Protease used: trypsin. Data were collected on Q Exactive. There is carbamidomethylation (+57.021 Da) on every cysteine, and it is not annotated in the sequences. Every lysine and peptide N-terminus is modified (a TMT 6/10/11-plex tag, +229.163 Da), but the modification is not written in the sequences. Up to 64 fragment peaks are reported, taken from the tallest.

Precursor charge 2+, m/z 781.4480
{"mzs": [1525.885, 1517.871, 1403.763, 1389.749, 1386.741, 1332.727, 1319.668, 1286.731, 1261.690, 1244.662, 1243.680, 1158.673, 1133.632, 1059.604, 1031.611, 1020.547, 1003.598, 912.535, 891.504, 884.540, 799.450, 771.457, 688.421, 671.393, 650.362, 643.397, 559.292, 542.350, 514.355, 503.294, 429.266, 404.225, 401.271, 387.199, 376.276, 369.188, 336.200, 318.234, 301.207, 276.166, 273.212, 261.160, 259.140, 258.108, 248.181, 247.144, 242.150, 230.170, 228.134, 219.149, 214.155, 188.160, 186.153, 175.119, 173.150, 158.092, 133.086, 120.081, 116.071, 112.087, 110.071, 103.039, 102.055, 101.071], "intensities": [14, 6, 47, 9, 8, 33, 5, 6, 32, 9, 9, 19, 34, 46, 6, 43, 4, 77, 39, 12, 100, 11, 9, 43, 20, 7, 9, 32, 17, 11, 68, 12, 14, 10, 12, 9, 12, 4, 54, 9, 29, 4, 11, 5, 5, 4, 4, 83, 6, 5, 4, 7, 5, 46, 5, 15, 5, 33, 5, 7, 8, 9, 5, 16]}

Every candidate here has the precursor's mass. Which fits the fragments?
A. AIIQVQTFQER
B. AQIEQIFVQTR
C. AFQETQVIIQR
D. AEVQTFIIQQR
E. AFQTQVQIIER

Chosen: B (AQIEQIFVQTR). The matched b and y ions number 3 for A, 18 for B, 4 for C, 3 for D and 3 for E.

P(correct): 99%
Peak assignments:
m/z 101.071: imm. Q
m/z 102.055: imm. E
m/z 112.087: imm. R-NH3
m/z 120.081: imm. F
m/z 158.092: y(1)-NH3
m/z 175.119: y(1)
m/z 214.155: internal QI-CO
m/z 219.149: internal FV-CO
m/z 228.134: internal VQ
m/z 230.170: cleaved tag
m/z 242.150: internal QI
m/z 247.144: internal FV
m/z 258.108: internal EQ
m/z 259.140: y(2)-NH3
m/z 261.160: internal IF
m/z 273.212: a(1)
m/z 276.166: y(2)
m/z 301.207: b(1)
m/z 387.199: y(3)-NH3
m/z 401.271: a(2)
m/z 404.225: y(3)
m/z 429.266: b(2)
m/z 503.294: y(4)
m/z 514.355: a(3)
m/z 542.350: b(3)
m/z 643.397: a(4)
m/z 650.362: y(5)
m/z 671.393: b(4)
m/z 771.457: a(5)
m/z 799.450: b(5)
m/z 884.540: a(6)
m/z 891.504: y(7)
m/z 912.535: b(6)
m/z 1020.547: y(8)
m/z 1031.611: a(7)
m/z 1059.604: b(7)
m/z 1133.632: y(9)
m/z 1158.673: b(8)
m/z 1243.680: y(10)-H2O
m/z 1244.662: y(10)-NH3
m/z 1261.690: y(10)
m/z 1286.731: b(9)